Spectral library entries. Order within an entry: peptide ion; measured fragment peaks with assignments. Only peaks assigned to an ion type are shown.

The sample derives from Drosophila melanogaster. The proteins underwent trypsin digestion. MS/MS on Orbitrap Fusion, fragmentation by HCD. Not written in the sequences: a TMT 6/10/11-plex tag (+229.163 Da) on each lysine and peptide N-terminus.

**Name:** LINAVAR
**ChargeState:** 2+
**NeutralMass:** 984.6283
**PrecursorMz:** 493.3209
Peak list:
[158.092, 17] (y1-NH3)
[175.119, 70] (y1)
[228.134, 4] (internal IN)
[229.129, 18] (y2-NH3)
[230.170, 97] (tag ion)
[246.156, 7] (y2)
[285.155, 5] (internal NAV)
[299.171, 9] (internal INA)
[315.259, 25] (a1)
[328.198, 5] (y3-NH3)
[343.254, 40] (b1)
[345.224, 4] (y3)
[398.239, 4] (internal INAV)
[416.261, 7] (y4)
[428.343, 4] (a2)
[456.338, 21] (b2)
[484.316, 4] (prec-H2O++)
[484.806, 4] (prec-NH3++)
[513.277, 8] (y5-NH3)
[530.304, 15] (y5)
[570.381, 59] (b3)
[613.423, 19] (a4)
[641.418, 100] (b4)
[643.388, 36] (y6)
[712.492, 10] (a5)
[740.486, 37] (b5)
[811.524, 14] (b6)
Confidence in the match: confident, 99%

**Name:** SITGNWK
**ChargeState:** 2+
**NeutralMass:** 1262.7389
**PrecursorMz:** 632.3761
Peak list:
[159.092, 3] (imm(W))
[230.170, 100] (tag ion)
[273.119, 2] (internal TGN)
[289.207, 17] (a1)
[317.202, 56] (b1)
[376.276, 38] (y1)
[402.292, 21] (a2)
[412.276, 4] (b2-H2O)
[430.287, 29] (b2)
[503.340, 4] (a3)
[513.324, 2] (b3-H2O)
[531.335, 20] (b3)
[562.356, 26] (y2)
[570.346, 2] (b4-H2O)
[588.356, 13] (b4)
[623.373, 10] (prec-H2O++)
[623.866, 12] (prec-NH3++)
[659.373, 3] (y3-NH3)
[674.405, 10] (a5)
[676.399, 10] (y3)
[702.400, 35] (b5)
[733.421, 28] (y4)
[816.459, 2] (y5-H2O)
[817.440, 2] (y5-NH3)
[834.469, 37] (y5)
[860.484, 12] (a6)
[888.479, 12] (b6)
[947.553, 13] (y6)
Confidence in the match: confident, 99%

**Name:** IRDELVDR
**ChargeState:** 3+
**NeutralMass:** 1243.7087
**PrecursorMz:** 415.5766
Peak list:
[157.109, 3] (y1-H2O)
[158.093, 16] (y1-NH3)
[175.119, 100] (y1)
[215.103, 4] (internal VD)
[215.139, 3] (internal EL-CO)
[217.082, 3] (internal DE-CO)
[230.171, 23] (tag ion)
[243.134, 3] (internal EL)
[245.077, 6] (internal DE)
[250.182, 12] (b2++)
[273.120, 24] (y2-NH3)
[290.146, 23] (y2)
[307.695, 34] (b3++)
[315.260, 12] (a1)
[343.255, 18] (b1)
[358.162, 3] (internal DEL)
[372.190, 6] (y3-NH3)
[372.217, 49] (b4++)
[389.215, 44] (y3)
[428.759, 13] (b5++)
[451.739, 3] (y7++)
[478.294, 5] (b6++)
[482.330, 10] (b2-NH3)
[502.300, 26] (y4)
[535.808, 10] (b7++)
[597.358, 37] (b3-NH3)
[613.333, 8] (y5-H2O)
[631.344, 13] (y5)
[726.401, 18] (b4-NH3)
[743.428, 4] (b4)
[746.371, 11] (y6)
[839.486, 3] (b5-NH3)
[856.513, 3] (b5)
[885.446, 5] (y7-NH3)
Confidence in the match: confident, 99%

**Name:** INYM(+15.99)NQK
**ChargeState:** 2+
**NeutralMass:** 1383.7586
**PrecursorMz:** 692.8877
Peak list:
[230.170, 53] (tag ion)
[315.258, 16] (a1)
[343.253, 14] (b1)
[376.274, 11] (y1)
[429.301, 5] (a2)
[457.296, 15] (b2)
[504.333, 6] (y2)
[592.364, 31] (a3)
[601.348, 2] (y3-NH3)
[618.377, 9] (y3)
[620.359, 8] (b3)
[660.886, 100] (prec-CH4SO++)
[701.412, 11] (y4-CH4SO)
[703.395, 4] (b4-CH4SO)
[817.439, 4] (b5-CH4SO)
[864.475, 6] (y5-CH4SO)
[945.497, 4] (b6-CH4SO)
[978.518, 16] (y6-CH4SO)
[1042.516, 2] (y6)
Confidence in the match: confident, 99%